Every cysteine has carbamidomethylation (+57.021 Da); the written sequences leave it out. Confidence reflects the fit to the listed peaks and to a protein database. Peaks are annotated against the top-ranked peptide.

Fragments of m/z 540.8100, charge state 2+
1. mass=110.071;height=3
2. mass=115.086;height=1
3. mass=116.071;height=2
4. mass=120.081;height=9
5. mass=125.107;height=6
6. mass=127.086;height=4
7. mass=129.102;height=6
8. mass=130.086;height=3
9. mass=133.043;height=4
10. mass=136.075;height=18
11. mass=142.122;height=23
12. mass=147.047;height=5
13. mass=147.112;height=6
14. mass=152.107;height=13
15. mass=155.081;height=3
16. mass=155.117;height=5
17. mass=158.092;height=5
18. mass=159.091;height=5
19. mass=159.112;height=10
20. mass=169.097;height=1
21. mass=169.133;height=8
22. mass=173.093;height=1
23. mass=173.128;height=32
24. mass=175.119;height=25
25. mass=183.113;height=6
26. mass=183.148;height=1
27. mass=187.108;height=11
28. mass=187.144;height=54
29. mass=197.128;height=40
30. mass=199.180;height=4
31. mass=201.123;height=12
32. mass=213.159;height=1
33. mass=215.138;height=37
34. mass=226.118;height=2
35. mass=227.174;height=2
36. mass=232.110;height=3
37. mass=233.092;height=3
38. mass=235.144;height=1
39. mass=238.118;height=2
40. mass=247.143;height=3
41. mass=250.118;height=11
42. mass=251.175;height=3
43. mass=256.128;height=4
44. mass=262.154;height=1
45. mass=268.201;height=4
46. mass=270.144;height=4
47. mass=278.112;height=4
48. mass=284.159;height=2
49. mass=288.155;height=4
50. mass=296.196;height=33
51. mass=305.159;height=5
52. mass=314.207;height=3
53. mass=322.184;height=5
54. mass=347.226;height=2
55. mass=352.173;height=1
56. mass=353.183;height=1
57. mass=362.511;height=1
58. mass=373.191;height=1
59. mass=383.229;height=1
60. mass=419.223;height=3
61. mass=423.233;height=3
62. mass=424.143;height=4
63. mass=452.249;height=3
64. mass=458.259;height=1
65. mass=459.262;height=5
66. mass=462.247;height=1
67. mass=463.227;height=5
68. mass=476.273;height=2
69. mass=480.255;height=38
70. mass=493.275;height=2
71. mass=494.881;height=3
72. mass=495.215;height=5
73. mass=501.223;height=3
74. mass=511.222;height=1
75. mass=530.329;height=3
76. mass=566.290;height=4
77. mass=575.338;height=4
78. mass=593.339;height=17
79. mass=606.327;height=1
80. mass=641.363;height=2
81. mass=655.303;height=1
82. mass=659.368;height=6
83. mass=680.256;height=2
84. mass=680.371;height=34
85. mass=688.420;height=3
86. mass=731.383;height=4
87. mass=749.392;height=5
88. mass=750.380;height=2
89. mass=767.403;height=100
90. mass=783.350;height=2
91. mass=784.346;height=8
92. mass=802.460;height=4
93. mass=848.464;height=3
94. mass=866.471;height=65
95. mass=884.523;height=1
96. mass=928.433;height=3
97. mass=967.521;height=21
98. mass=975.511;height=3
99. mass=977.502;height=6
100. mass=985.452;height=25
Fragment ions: 175.119 (y(1)), 322.184 (y(2)), 423.233 (y(3)), 480.255 (y(4)), 593.339 (y(5)), 680.371 (y(6)), 767.403 (y(7)), 866.471 (y(8)), 967.521 (y(9)), 215.138 (b(2)), 314.207 (b(3)), 158.092 (y(1)-17), 305.159 (y(2)-17), 462.247 (y(4)-18), 463.227 (y(4)-17), 749.392 (y(7)-18), 750.380 (y(7)-17), 848.464 (y(8)-18), 197.128 (b(2)-18), 296.196 (b(3)-18), 383.229 (b(4)-18), 187.144 (a(2)), 159.112 (internal-VS-28), 169.097 (internal-VS-18), 173.128 (internal-TV-28), 183.113 (internal-TV-18), 187.108 (internal-VS), 201.123 (internal-TV), 270.144 (internal-TVS-18), 288.155 (internal-TVS), 120.081 (F immonium)
Assignment: LTVSSIGTFR 90%
Modified residues: none
Calculated mass: 1079.5975 Da
Precursor error: +7.3 ppm
Cleavages seen: 9 of 9
Species: Homo sapiens

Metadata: Species of origin: Homo sapiens. Conditions of this sample: material: urine; clinical group: healthy; extract: protein fraction (ultrafiltration retentate, digested); fraction: fraction 3-5; method: LC-MS/MS, Q Exactive. Fragmentation | HCD.